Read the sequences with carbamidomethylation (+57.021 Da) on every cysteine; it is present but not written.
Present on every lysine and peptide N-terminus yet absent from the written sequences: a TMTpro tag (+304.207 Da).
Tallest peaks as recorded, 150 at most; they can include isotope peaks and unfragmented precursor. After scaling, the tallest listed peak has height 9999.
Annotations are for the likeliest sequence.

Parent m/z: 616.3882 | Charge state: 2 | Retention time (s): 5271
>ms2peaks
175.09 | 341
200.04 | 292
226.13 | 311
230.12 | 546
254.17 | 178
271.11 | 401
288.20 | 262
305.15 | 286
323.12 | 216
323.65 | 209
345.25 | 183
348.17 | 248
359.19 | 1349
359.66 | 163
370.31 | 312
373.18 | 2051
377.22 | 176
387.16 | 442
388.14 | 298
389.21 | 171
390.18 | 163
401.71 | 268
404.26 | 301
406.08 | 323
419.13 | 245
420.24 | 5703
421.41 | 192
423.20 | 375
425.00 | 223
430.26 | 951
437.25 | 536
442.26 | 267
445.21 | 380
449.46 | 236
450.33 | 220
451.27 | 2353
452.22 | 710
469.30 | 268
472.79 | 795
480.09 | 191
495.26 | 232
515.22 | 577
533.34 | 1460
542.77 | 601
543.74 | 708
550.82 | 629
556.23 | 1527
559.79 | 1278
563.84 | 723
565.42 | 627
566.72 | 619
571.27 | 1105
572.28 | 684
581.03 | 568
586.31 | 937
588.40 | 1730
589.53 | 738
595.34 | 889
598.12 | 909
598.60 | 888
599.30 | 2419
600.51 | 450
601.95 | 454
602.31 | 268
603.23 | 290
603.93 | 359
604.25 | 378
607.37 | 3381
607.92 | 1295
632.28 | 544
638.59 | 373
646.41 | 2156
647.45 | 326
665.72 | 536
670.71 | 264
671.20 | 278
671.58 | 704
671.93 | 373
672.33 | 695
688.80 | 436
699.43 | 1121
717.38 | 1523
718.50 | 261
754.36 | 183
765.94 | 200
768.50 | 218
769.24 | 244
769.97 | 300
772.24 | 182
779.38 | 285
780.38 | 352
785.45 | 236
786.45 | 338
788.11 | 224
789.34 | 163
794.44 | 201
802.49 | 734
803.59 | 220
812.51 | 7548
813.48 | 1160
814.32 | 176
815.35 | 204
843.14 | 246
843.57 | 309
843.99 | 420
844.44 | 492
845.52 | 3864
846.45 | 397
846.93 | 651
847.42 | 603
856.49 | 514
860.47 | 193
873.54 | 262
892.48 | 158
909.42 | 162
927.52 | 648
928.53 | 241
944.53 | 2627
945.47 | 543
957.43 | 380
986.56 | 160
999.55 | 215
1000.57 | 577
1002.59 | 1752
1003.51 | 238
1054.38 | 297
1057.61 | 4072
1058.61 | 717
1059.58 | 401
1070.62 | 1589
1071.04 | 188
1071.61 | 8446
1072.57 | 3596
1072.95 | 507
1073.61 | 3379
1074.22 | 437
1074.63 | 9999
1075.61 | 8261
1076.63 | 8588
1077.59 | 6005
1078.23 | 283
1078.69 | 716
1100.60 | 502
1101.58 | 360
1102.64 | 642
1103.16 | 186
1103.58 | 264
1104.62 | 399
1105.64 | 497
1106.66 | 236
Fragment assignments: 175.09 y1 | 288.20 y2 | 387.16 y3 | 420.24 b1 | 421.41 b1 13C | 533.34 b2 | 586.31 y5 | 607.37 precursor-H2O++ | 646.41 b3 | 647.45 b3 13C | 699.43 y6 | 717.38 b4 | 718.50 b4 13C | 812.51 y7 | 813.48 y7 13C | 845.52 b5 | 846.45 b5 13C | 927.52 b6-NH3 | 928.53 b6-NH3 13C | 944.53 b6 | 945.47 b6 13C | 1057.61 b7 | 1058.61 b7 13C
What it could be:
* DLLAQVLR - confident
Modified residues: only the fixed ones; Formula: C49[13C]7H99N13[15N]2O15; Monoisotopic mass: 1230.7621 Da; Explained intensity: 27%; Bonds covered: 7 of 7; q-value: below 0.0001; Taxon: Streptomyces formicae; Residues the ladder does not order: none

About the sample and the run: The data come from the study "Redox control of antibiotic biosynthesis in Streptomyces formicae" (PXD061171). The sample analysed here came from Streptomyces formicae. Sample conditions: material: whole-cell biomass; medium: SFM agar; time: 5 days growth. Proteins were subjected to digestion with trypsin. Fragmentation was carried out by CID, with Orbitrap Eclipse as the instrument. Fragment tolerance: 0.5 m/z.